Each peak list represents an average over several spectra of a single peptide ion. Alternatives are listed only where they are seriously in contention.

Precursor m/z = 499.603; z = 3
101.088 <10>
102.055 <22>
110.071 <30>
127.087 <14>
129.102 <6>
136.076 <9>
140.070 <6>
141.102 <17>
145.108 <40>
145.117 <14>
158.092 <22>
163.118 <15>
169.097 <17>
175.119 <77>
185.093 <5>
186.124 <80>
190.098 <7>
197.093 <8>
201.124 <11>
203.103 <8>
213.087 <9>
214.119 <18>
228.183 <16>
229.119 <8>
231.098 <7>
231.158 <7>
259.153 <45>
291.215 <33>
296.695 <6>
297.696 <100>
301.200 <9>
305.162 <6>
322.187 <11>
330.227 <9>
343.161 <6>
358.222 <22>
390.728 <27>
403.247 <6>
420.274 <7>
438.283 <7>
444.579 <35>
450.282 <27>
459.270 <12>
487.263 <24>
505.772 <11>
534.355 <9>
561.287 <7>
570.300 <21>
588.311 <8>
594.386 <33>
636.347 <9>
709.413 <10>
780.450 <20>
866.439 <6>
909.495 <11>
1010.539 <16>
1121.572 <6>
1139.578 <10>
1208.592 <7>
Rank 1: (+144.10)-NVETEADK(+144.10)FR (0.99)
Mods: an iTRAQ 4-plex tag on the N-terminus and an iTRAQ 4-plex tag on K8; Formula: C59[13C]6H105N17[15N]2O21; Calculated mass: 1495.7874 Da; Source protein: ATP synthase subunit b, chloroplastic (atpF, P56759); Location: 87-96; Species: Arabidopsis thaliana; Residues the ladder does not order: none
Annotated peaks:
y1 175.119
y2 322.187
y3 594.386
y3^2+ 297.696
y4 709.413
y5 780.450
y5^2+ 390.728
y6 909.495
y7 1010.539
y7^2+ 505.772
y8 1139.578
y8^2+ 570.300
b1 259.153
b2 358.222
b3 487.263
b4 588.311
y1-17 158.092
y2-17 305.162
y8-18 1121.572
y8-18^2+ 561.287
a1 231.158
a2 330.227
a3 459.270
internal VE-28 201.124
internal ET-28 203.103
internal ET-18 213.087
internal VE 229.119
internal ET 231.098
internal K(+144.10)F 420.274
imm E 102.055
tag ion 145.108

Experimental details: Source species: Arabidopsis thaliana. Method used for fragmentation: HCD.